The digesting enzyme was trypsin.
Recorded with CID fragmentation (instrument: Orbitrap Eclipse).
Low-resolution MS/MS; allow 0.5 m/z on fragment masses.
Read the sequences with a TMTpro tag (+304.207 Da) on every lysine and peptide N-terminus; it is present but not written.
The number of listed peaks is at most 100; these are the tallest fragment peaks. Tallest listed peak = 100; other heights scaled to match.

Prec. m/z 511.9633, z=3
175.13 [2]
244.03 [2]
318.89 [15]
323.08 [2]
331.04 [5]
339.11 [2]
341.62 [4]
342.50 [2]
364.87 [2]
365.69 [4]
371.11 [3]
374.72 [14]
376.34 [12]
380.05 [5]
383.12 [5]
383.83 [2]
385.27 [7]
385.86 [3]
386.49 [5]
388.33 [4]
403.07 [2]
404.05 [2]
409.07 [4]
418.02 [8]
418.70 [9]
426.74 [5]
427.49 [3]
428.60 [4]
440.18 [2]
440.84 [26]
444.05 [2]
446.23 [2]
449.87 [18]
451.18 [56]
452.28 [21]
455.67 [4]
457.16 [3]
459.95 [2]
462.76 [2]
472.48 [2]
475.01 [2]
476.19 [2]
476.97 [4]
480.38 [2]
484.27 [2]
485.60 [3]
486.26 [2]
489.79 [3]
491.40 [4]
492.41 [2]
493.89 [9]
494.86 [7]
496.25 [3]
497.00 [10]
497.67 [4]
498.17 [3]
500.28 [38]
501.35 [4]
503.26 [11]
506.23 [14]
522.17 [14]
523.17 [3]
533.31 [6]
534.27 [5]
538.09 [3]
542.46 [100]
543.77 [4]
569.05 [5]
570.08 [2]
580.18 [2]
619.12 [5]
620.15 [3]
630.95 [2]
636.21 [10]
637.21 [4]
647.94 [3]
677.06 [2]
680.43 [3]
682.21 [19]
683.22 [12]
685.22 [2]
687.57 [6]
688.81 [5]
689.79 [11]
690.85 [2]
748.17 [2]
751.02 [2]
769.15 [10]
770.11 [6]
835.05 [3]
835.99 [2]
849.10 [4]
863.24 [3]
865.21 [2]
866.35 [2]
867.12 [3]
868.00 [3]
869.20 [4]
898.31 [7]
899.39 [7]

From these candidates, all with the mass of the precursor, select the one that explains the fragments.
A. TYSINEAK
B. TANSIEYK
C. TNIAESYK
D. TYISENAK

D = TYISENAK. Compare the matched b and y ions: 6 for A, 4 for B, 1 for C and 10 for D.

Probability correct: 0.99
Interpreted peaks:
ion	m/z
y3^2+	318.89
b4-H2O^2+	376.34
y4^2+	383.12
b5-H2O^2+	440.84
b5^2+	449.87
y1	451.18
y1 iso1	452.28
y2	522.17
y2 iso1	523.17
b7^2+	542.46
y3	636.21
y3 iso1	637.21
b3	682.21
b4	769.15
b4 iso1	770.11
b5	898.31